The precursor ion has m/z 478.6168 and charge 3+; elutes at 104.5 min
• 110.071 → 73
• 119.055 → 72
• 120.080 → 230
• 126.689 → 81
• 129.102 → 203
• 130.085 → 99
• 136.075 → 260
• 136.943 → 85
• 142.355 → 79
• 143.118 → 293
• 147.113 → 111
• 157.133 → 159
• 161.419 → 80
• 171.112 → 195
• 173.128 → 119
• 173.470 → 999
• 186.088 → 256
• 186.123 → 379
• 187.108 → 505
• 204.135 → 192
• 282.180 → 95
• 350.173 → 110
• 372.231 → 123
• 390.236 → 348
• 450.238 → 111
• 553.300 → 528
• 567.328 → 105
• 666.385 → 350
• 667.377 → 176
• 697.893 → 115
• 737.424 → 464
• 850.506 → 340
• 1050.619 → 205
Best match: VANVSLLALYK[Carboxymethyl]GK, probability 0.75
Explained peaks: y1+ at 147.113, y2+ at 204.135, y3+ at 390.236, y4+ at 553.300, y5+ at 666.385, y6+ at 737.424, y7+ at 850.506, y9+ at 1050.619, b2+ at 171.112, y1-H2O+ at 129.102, y1-NH3+ at 130.085, y2-H2O+ at 186.123, y2-NH3+ at 187.108, a2+ at 143.118, internal AN at 186.088, internal YK[Carboxymethyl] at 350.173, Imm-Y at 136.075

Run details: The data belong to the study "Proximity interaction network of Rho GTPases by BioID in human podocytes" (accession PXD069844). The sample originates from Homo sapiens. Protease: trypsin. Mass spectrometer used: Orbitrap Fusion.